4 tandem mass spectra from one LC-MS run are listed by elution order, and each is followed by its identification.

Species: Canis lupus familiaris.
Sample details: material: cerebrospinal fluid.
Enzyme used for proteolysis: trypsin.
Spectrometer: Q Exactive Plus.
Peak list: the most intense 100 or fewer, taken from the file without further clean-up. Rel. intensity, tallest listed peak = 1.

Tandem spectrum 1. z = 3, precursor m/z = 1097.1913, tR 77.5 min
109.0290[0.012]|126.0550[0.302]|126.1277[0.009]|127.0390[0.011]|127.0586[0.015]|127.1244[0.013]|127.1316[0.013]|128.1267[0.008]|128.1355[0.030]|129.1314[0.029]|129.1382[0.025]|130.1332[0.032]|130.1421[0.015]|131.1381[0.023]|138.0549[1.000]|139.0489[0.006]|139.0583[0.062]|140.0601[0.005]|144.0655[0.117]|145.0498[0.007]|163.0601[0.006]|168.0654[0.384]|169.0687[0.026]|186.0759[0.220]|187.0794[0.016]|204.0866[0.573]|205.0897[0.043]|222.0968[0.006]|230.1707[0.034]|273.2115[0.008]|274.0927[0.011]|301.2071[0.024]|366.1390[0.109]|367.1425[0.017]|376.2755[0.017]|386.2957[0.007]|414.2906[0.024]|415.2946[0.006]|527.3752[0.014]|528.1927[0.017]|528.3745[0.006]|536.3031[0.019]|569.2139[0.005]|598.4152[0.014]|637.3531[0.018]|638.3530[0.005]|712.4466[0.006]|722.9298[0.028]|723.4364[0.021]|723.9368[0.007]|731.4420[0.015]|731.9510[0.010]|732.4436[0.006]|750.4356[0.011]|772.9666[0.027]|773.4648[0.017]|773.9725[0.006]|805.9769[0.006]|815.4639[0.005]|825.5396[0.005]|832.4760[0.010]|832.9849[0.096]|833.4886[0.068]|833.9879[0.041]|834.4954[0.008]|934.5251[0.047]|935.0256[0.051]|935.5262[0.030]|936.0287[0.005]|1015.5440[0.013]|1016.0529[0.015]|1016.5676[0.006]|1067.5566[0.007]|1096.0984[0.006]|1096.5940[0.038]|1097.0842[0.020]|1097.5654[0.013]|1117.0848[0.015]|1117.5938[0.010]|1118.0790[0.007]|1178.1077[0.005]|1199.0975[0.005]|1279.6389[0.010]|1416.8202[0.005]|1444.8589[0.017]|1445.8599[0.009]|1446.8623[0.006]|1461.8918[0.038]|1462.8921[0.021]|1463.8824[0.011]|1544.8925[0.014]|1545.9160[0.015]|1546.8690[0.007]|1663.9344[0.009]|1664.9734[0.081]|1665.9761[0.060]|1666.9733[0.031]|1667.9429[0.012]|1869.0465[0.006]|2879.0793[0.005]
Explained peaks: 376.28 y1, 536.30 y2, 637.35 y3, 750.44 y4, 301.21 b1, 414.29 b2, 527.38 b3, 598.42 b4, 138.05 HexNAc fragment, 144.07 HexNAc fragment, 168.07 HexNAc-2H2O, 186.08 HexNAc-H2O, 204.09 HexNAc, 366.14 HexHexNAc, 528.19 Hex2HexNAc, 731.44 Y0 2+, 832.98 Y1 2+, 934.53 Y2 2+, 1015.54 Y3 2+, 1461.89 Y0, 1664.97 Y1, 230.17 whole tag, 126.13 reporter, 127.12 reporter, 127.13 reporter, 128.13 reporter, 128.14 reporter, 129.13 reporter, 129.14 reporter, 130.13 reporter, 130.14 reporter, 131.14 reporter, 139.06 HexNAc fragment 13C, 140.06 HexNAc fragment 13C2, 169.07 HexNAc-2H2O 13C, 187.08 HexNAc-H2O 13C, 205.09 HexNAc 13C, 367.14 HexHexNAc 13C, 415.29 b2 13C, 528.37 b3 13C, 638.35 y3 13C, 833.49 Y1 2+ 13C, 833.99 Y1 2+ 13C2, 834.50 Y1 2+ 13C3, 935.03 Y2 2+ 13C, 935.53 Y2 2+ 13C2, 936.03 Y2 2+ 13C3, 1016.05 Y3 2+ 13C, 1462.89 Y0 13C, 1665.98 Y1 13C, 1666.97 Y1 13C2
Proposed peptide: (tmt)-AIIAN(HexNAc5Hex5)LTC(cam)K(tmt) as its M+2 isotope (0.90)
Modified residues: a TMT 6/10/11-plex tag on the N-terminus, an N-glycan of composition HexNAc5Hex5 on N5, carbamidomethylation on C8 and a TMT 6/10/11-plex tag on K9; Chemical formula: C129[13C]8H233N19[15N]2O67S; Theoretical neutral mass: 3286.5401 Da; Explained intensity: 82%; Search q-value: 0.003; Organism: Canis lupus

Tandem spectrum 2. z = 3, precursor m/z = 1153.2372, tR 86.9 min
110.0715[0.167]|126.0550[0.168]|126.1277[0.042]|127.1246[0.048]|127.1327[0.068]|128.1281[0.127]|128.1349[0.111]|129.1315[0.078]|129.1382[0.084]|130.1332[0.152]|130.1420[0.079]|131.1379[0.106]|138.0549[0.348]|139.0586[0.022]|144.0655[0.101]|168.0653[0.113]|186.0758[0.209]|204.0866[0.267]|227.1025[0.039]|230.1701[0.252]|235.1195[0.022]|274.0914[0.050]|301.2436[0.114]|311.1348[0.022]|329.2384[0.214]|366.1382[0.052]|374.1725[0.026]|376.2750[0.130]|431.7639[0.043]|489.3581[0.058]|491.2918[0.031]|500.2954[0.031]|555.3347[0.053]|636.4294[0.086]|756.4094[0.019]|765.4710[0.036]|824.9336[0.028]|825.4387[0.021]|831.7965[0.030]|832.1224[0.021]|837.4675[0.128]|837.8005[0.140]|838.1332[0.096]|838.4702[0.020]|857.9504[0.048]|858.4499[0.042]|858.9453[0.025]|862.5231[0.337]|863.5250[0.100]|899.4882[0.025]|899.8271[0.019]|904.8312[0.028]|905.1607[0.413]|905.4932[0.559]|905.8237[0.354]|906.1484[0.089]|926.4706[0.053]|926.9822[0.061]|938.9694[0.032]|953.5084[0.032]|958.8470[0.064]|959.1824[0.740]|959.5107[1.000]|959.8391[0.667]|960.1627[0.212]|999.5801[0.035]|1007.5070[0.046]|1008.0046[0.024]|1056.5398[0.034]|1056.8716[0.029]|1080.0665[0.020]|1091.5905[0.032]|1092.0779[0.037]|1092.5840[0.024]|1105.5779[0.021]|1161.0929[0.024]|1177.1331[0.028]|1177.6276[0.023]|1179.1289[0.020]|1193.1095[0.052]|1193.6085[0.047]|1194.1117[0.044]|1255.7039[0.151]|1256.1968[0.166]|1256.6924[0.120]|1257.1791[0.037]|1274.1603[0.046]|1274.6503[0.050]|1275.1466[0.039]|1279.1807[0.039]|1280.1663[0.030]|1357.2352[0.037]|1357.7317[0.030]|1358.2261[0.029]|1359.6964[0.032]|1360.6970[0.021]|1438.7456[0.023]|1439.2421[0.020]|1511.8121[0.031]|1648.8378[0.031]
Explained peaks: 376.28 y1, 489.36 y2, 636.43 y3, 765.47 y4, 862.52 y5, 431.76 y5 2+, 999.58 y6, 500.30 y6 2+, 1091.59 y17 2+, 329.24 b1, 555.33 b3, 1511.81 b12, 756.41 b12 2+, 824.93 b13 2+, 491.29 y6-H2O 2+, 301.24 a1, 138.05 HexNAc fragment, 144.07 HexNAc fragment, 168.07 HexNAc-2H2O, 186.08 HexNAc-H2O, 204.09 HexNAc, 274.09 NeuAc-H2O, 366.14 HexHexNAc, 837.47 Y0 3+, 905.16 Y1 3+, 1255.70 Y0 2+, 1357.24 Y1 2+, 227.10 int(PE), 235.12 int(HP), 374.17 int(PEF), 110.07 immonium H, 230.17 whole tag, 126.13 reporter, 127.12 reporter, 127.13 reporter, 128.13 reporter, 128.13 reporter, 129.13 reporter, 129.14 reporter, 130.13 reporter, 130.14 reporter, 131.14 reporter, 139.06 HexNAc fragment 13C, 825.44 b13 2+ 13C, 837.80 Y0 3+ 13C, 838.13 Y0 3+ 13C2, 838.47 Y0 3+ 13C3, 863.53 y5 13C, 905.49 Y1 3+ 13C, 905.82 Y1 3+ 13C2, 1256.20 Y0 2+ 13C, 1256.69 Y0 2+ 13C2, 1357.73 Y1 2+ 13C, 1358.23 Y1 2+ 13C2
Proposed peptide: (tmt)-VPEARPSSMVVEHPEFLK(tmt) and O-linked sugar of composition HexNAc1Hex1NeuAc2 (+947.323 Da), position not fixed by the fragments (0.90)

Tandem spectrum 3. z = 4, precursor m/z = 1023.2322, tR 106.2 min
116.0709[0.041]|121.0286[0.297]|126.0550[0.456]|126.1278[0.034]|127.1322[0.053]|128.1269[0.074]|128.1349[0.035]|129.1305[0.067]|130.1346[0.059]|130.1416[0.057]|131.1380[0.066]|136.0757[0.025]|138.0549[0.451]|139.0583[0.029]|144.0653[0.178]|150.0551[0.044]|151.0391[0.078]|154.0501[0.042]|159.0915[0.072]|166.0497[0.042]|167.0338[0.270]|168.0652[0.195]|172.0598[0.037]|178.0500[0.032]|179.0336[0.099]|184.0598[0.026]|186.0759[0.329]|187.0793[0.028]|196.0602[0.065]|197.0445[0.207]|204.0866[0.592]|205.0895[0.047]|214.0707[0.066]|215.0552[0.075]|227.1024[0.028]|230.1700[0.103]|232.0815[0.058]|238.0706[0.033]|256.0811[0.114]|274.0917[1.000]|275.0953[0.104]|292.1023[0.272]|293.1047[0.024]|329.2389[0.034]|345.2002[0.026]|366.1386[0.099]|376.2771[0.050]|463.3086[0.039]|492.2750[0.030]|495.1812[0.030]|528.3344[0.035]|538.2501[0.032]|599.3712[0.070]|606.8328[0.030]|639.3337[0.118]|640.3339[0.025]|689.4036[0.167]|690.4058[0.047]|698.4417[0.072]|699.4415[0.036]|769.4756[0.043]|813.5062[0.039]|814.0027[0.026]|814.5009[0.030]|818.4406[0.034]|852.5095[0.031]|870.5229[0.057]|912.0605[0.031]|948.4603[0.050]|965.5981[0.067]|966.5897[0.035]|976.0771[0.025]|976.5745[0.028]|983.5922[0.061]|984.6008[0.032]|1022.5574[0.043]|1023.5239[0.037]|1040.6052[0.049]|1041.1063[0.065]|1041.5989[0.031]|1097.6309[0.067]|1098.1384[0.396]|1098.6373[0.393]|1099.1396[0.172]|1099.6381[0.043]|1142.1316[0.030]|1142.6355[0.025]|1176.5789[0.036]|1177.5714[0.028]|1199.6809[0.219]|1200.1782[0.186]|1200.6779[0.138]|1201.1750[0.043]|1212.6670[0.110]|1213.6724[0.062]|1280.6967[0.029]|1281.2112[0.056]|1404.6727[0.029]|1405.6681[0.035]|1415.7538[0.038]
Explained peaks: 116.07 y1, 1212.67 y9, 606.83 y9 2+, 329.24 b1, 528.33 b3, 599.37 b4, 698.44 b5, 769.48 b6, 870.52 b7, 983.59 b8, 813.51 b12 2+, 976.08 b15 2+, 1040.61 b16 2+, 227.10 y2-H2O, 852.51 b7-H2O, 965.60 b8-H2O, 966.59 b8-NH3, 138.05 HexNAc fragment, 144.07 HexNAc fragment, 168.07 HexNAc-2H2O, 186.08 HexNAc-H2O, 204.09 HexNAc, 274.09 NeuAc-H2O, 292.10 NeuAc, 366.14 HexHexNAc, 1098.14 Y0 2+, 1199.68 Y1 2+, 230.17 whole tag, 126.13 reporter, 127.13 reporter, 128.13 reporter, 128.13 reporter, 129.13 reporter, 130.13 reporter, 130.14 reporter, 131.14 reporter, 139.06 HexNAc fragment 13C, 187.08 HexNAc-H2O 13C, 205.09 HexNAc 13C, 275.10 NeuAc-H2O 13C, 293.10 NeuAc 13C, 699.44 b5 13C, 814.00 b12 2+ 13C, 814.50 b12 2+ 13C2, 976.57 b15 2+ 13C, 984.60 b8 13C, 1041.11 b16 2+ 13C, 1041.60 b16 2+ 13C2, 1098.64 Y0 2+ 13C, 1099.14 Y0 2+ 13C2, 1099.64 Y0 2+ 13C3, 1200.18 Y1 2+ 13C, 1200.68 Y1 2+ 13C2, 1201.18 Y1 2+ 13C3, 1213.67 y9 13C
Proposed peptide: (tmt)-VQAAVATIPTSK(tmt)PVEEP, carrying O-linked sugar of composition HexNAc2Hex2NeuAc4 (+1894.646 Da) at an undetermined site (0.90)

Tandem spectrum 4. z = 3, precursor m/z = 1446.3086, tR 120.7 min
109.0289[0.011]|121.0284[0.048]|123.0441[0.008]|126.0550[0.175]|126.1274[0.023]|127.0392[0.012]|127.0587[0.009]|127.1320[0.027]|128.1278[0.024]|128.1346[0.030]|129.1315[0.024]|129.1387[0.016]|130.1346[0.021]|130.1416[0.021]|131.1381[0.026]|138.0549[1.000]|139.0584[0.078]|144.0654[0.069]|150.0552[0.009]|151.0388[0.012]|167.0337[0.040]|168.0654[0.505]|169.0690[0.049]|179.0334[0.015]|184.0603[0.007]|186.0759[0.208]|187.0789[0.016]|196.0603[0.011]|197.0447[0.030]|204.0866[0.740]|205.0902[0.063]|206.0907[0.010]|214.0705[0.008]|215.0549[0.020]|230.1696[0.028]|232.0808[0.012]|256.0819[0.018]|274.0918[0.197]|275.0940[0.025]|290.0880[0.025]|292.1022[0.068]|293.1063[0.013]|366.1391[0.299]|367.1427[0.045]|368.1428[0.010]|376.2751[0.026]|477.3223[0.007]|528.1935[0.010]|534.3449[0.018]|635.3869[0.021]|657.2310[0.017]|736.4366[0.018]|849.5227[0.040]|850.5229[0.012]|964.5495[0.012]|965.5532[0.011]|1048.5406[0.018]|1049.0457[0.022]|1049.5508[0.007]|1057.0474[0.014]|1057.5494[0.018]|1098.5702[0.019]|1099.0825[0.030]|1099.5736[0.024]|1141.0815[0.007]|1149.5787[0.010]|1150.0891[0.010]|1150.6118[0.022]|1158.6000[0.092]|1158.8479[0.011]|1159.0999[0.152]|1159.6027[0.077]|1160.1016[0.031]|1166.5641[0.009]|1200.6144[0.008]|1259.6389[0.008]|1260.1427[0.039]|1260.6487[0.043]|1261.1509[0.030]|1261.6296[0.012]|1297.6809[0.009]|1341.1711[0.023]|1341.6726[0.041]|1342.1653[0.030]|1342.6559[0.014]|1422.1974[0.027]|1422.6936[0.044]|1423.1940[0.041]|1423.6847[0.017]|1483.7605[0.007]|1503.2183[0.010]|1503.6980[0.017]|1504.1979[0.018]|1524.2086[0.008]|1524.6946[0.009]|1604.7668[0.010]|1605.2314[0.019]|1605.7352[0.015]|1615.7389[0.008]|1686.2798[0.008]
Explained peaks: 376.28 y1, 534.34 y3, 635.39 y4, 736.44 y5, 849.52 y6, 964.55 y7, 138.05 HexNAc fragment, 144.07 HexNAc fragment, 168.07 HexNAc-2H2O, 186.08 HexNAc-H2O, 204.09 HexNAc, 366.14 HexHexNAc, 528.19 Hex2HexNAc, 1057.05 Y0 2+, 1158.60 Y1 2+, 1260.14 Y2 2+, 1341.17 Y3 2+, 1422.20 Y4 2+, 1503.22 Y5 2+, 230.17 whole tag, 126.13 reporter, 127.13 reporter, 128.13 reporter, 128.13 reporter, 129.13 reporter, 129.14 reporter, 130.13 reporter, 130.14 reporter, 131.14 reporter, 139.06 HexNAc fragment 13C, 169.07 HexNAc-2H2O 13C, 187.08 HexNAc-H2O 13C, 205.09 HexNAc 13C, 367.14 HexHexNAc 13C, 368.14 HexHexNAc 13C2, 850.52 y6 13C, 965.55 y7 13C, 1057.55 Y0 2+ 13C, 1159.10 Y1 2+ 13C, 1159.60 Y1 2+ 13C2, 1160.10 Y1 2+ 13C3, 1260.65 Y2 2+ 13C, 1261.15 Y2 2+ 13C2, 1341.67 Y3 2+ 13C, 1342.17 Y3 2+ 13C2, 1342.66 Y3 2+ 13C3, 1422.69 Y4 2+ 13C, 1423.19 Y4 2+ 13C2, 1423.68 Y4 2+ 13C3
Proposed peptide: (tmt)-GNQTWFWDLTTGTK(tmt) plus an N-glycan near 2223 Da; its composition is open, taking the precursor as the M+1 isotope peak (0.90)